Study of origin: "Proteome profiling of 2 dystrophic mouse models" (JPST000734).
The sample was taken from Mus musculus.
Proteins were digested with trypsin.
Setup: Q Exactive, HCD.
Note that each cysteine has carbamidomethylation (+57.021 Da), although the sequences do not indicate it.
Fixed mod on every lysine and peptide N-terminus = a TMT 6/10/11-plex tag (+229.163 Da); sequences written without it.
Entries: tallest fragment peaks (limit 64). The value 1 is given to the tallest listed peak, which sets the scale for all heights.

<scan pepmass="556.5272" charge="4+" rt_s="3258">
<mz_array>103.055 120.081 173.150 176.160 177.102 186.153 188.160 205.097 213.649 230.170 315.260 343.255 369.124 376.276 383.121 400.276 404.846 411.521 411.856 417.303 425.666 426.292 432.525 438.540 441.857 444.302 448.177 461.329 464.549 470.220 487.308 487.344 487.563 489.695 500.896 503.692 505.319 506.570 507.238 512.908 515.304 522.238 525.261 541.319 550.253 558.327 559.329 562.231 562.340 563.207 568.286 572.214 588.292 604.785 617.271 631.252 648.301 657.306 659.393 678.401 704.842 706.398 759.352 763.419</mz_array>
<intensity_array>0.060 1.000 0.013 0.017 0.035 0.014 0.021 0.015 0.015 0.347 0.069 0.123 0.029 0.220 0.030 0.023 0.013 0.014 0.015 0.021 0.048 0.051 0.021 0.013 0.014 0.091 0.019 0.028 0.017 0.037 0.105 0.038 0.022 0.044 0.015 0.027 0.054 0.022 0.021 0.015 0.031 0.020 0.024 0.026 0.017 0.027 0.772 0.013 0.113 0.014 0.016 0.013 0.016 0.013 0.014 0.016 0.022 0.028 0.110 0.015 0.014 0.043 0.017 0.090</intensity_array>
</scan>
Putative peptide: unidentified
Measured neutral mass: 2222.080 Da